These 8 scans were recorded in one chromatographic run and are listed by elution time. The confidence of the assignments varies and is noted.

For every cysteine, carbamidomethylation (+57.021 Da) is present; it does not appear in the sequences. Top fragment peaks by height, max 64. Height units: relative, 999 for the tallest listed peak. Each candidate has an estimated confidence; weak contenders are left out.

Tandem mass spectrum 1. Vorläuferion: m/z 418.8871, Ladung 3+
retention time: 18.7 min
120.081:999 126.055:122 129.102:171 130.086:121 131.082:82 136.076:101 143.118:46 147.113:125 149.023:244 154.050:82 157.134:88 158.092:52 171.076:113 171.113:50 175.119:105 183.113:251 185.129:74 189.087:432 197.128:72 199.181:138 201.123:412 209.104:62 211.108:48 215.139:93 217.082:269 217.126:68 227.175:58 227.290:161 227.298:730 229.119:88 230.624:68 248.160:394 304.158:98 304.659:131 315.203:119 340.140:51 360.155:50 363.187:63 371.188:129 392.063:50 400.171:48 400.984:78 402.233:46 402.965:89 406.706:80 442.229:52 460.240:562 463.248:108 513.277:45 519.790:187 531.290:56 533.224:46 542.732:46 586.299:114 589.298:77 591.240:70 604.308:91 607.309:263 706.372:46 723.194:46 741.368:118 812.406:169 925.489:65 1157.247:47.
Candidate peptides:
* SEILAHW(ox)SPAK	fair
Peak identities: 189.087 = a2, 201.123 = y2-NH3, 217.082 = b2, 519.790 = y9^2+, 129.102 = y1-H2O, 812.406 = y7, 371.188 = y6^2+, 147.113 = y1, 130.086 = y1-NH3, 315.203 = y3, 741.368 = y6, 586.299 = y5-H2O, 463.248 = y8^2+, 604.308 = y5, 406.706 = y7^2+, 925.489 = y8, 402.233 = y4

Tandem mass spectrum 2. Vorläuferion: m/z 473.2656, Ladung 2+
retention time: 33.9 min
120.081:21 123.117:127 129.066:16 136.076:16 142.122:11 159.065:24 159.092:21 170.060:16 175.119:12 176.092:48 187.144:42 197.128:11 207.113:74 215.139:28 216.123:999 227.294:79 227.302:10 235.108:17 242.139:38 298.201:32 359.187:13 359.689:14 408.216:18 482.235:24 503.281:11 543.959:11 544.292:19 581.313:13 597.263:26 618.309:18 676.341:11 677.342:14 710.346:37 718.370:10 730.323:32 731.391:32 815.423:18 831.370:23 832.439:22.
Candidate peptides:
* LTLDIQN(deam)K	tentative
* LTLDIQ(deam)NK	speculative
The peaks do not settle the modification site.
Peak identities (first sequence): 187.144 = a2, 731.391 = y6, 215.139 = b2, 832.439 = y7, 618.309 = y5, 197.128 = b2-H2O, 503.281 = y4

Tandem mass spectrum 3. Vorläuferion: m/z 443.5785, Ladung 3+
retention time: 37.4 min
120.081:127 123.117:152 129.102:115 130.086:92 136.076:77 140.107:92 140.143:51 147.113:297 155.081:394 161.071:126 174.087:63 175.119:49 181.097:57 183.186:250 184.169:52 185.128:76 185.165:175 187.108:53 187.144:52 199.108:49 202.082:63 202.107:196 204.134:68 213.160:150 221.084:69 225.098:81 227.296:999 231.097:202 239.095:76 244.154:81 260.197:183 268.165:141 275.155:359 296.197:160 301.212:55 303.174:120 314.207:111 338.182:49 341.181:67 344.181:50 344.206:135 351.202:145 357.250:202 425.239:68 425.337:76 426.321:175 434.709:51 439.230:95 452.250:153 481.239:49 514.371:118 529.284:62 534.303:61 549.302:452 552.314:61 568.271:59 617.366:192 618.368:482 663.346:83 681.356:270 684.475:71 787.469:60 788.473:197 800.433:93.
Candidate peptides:
* LPNDQLYQPLK	fair
Peak identities: 147.113 = y1, 681.356 = b6, 357.250 = y3, 260.197 = y2, 129.102 = y1-H2O, 130.086 = y1-NH3, 663.346 = b6-H2O, 136.076 = Imm-Y, 568.271 = b5

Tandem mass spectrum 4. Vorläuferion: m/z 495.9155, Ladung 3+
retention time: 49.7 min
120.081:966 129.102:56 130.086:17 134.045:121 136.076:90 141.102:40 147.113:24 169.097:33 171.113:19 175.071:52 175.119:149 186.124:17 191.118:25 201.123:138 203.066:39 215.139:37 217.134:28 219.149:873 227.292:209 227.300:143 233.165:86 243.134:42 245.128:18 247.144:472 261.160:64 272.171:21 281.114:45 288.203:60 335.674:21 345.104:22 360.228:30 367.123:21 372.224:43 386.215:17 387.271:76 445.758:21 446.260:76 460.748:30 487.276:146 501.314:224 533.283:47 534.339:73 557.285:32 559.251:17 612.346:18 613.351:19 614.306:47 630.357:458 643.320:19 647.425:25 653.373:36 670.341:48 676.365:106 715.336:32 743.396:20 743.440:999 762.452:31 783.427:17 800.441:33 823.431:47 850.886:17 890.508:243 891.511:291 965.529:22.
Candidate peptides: not identified

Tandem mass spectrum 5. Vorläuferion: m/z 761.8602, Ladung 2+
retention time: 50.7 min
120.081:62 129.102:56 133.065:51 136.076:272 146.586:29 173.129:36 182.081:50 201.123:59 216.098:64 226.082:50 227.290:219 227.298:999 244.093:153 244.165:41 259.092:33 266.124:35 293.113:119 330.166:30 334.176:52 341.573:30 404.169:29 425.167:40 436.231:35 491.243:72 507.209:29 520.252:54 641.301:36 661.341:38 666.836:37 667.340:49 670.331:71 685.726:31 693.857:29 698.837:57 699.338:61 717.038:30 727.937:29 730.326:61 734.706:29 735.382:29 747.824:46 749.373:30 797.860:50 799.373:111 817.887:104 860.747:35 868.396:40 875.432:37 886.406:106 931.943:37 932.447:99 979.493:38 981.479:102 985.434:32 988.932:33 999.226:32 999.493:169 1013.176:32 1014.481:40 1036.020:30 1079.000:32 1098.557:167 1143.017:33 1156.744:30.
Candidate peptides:
* FAHTNVESLVNEY	firm
Source protein: Protein disulfide-isomerase A3 (PDIA3, P30101); Organism: Homo sapiens
Peak identities: 136.076 = Imm-Y, 999.493 = b9, 1098.557 = b10, 293.113 = y2-H2O, 799.373 = b7, 886.406 = b8, 981.479 = b9-H2O, 491.243 = b9-H2O^2+, 670.331 = b6, 120.081 = Imm-F, 182.081 = y1, 868.396 = b8-H2O, 425.167 = y3, 330.166 = ESL internal, 507.209 = y4-NH3

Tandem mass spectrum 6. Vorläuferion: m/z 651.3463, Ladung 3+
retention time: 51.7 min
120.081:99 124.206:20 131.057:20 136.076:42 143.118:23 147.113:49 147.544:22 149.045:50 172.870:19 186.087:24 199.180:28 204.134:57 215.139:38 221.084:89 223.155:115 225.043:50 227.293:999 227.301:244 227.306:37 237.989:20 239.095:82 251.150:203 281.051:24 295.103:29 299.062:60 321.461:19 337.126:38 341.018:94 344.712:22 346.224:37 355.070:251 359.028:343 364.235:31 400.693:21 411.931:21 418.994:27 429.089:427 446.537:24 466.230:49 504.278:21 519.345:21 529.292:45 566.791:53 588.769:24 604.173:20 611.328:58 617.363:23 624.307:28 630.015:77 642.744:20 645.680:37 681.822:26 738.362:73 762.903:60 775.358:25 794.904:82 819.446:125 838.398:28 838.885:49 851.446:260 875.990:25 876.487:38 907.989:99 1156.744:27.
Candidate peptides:
* HLLILDDSVEM(ox)EIRPR	fair
* HLLILDDSVEMEIRP(ox)R	speculative
The peaks do not settle the modification site.
Source protein: Dolichyl-diphosphooligosaccharide--protein glycosyltransferase subunit 1 (RPN1, P04843); Organism: Homo sapiens
Peak identities (first sequence): 851.446 = y14^2+, 251.150 = b2, 819.446 = y14-CH4SO^2+, 223.155 = a2, 907.989 = y15^2+, 794.904 = y13^2+, 630.015 = p-CH4SO^3+, 738.362 = y12^2+, 762.903 = y13-CH4SO^2+, 566.791 = y9^2+, 876.487 = y15-CH4SO^2+ isotope, 346.224 = b3-H2O, 364.235 = b3, 624.307 = y10^2+, 681.822 = y11^2+, 875.990 = y15-CH4SO^2+

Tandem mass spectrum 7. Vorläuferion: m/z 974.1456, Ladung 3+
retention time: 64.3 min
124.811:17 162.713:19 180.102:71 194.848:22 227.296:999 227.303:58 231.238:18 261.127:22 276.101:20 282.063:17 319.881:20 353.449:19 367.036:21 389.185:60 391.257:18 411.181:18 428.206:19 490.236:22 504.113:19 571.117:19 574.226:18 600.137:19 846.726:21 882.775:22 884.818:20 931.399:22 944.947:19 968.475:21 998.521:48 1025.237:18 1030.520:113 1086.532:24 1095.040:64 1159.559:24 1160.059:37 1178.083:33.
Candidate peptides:
* LM(ox)QLTEEPQNSM(diox)PDIIIWMIRGEK	speculative
* LM(ox)QLTEEPQNSMPDIIIWM(diox)IRGEK	speculative
* LM(ox)QLTEEPQNSMPDIIIW(diox)MIRGEK	speculative
The peaks do not settle the modification site.
Peak identities (first sequence): 1030.520 = y17^2+, 1095.040 = y18^2+, 389.185 = b3, 1160.059 = y19^2+ isotope, 1159.559 = y19^2+, 261.127 = b2, 968.475 = p-NH3^3+

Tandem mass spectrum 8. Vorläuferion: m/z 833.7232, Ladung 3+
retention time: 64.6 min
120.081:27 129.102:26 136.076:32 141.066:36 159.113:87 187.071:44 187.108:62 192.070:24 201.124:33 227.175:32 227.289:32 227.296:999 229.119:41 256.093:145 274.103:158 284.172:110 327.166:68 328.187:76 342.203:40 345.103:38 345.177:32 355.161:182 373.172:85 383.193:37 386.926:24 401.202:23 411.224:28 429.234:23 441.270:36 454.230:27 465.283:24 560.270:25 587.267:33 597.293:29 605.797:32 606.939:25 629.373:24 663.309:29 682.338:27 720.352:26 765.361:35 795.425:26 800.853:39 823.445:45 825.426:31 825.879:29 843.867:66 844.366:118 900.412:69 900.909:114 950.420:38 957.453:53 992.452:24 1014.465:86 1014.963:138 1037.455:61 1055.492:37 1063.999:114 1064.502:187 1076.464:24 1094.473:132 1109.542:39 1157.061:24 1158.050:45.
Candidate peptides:
* ADSVVDLLSYN(deam)VQGSGETTYDHK	fair
* ADSVVDLLSYNVQ(deam)GSGETTYDHK	speculative
The peaks do not settle the modification site.
Source protein: Apolipoprotein B-100 (APOB, P04114); Organism: Homo sapiens
Peak identities (first sequence): 1064.502 = y19^2+ isotope, 355.161 = b4-H2O, 274.103 = b3, 256.093 = b3-H2O, 1014.963 = y18^2+ isotope, 1094.473 = y10, 844.366 = y15^2+ isotope, 1063.999 = y19^2+, 900.909 = y16^2+ isotope, 284.172 = y2, 1014.465 = y18^2+, 373.172 = b4, 328.187 = VDL internal, 900.412 = y16^2+, 843.867 = y15^2+, 1037.455 = y9, 187.071 = b2, 342.203 = DLL internal, 950.420 = y8, 1055.492 = y19-NH3^2+, 441.270 = VDLL internal, 587.267 = b6, 136.076 = Imm-Y, 345.177 = a4, 663.309 = y5, 454.230 = b5-H2O, 682.338 = b7-H2O, 129.102 = y1-H2O, 795.425 = b8-H2O, 1076.464 = y10-H2O, 429.234 = DLLS internal, 401.202 = DSVV internal

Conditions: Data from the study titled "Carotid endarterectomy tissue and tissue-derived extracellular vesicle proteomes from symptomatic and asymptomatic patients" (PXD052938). Species: Homo sapiens. Proteolysis was carried out with trypsin. MS2 spectra: HCD, acquired on Orbitrap Exploris 480.